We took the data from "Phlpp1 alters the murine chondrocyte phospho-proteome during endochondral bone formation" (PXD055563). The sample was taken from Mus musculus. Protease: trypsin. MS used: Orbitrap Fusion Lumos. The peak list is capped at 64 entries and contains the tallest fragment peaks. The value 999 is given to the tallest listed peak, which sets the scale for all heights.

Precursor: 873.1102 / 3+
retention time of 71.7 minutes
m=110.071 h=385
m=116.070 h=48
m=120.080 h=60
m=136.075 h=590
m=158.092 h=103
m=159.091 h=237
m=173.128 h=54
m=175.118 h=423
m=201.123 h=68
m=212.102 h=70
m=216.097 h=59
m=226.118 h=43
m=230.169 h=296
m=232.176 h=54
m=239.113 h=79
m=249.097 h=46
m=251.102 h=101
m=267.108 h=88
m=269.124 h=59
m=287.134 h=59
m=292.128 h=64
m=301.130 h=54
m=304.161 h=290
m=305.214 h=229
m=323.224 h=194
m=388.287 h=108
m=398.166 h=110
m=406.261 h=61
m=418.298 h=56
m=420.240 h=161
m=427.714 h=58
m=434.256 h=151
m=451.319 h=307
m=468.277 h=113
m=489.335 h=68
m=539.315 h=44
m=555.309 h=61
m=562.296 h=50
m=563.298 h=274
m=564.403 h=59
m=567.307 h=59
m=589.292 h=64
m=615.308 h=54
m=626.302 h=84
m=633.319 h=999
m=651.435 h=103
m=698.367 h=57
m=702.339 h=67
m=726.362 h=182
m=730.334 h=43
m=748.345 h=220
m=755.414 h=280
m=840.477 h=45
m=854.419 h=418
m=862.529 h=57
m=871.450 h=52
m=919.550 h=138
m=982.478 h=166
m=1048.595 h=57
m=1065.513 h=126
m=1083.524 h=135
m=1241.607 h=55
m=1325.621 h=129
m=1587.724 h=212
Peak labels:
- 110.071: immonium H
- 136.075: immonium Y
- 159.091: immonium W
- 269.124: internal GPN
- 305.214: whole tag
- 398.166: internal EGPN
- 406.261: a1+
- 434.256: b1+
- 451.319: y1+
- 563.298: b2+
- 564.403: y2+
- 651.435: y3+
- 698.367: a3+
- 726.362: b3+
- 854.419: b4+
- 862.529: y5+
- 919.550: y6+
- 982.478: b5+
- 1048.595: y7+
- 1065.513: b6-H2O+
- 1083.524: b6+
Possible identities: {"[+304.2071]-EEYQQTWYHEGPNSLK[+304.2071]": 0.99}
Precursor error: -0.7 ppm; Share of listed intensity explained: 42%; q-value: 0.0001; Protein: U4/U6 small nuclear ribonucleoprotein Prp4 (Prpf4, Q9DAW6); Protein positions: 159-174; Taxon: Mus musculus; Neutral mass: 2616.309 Da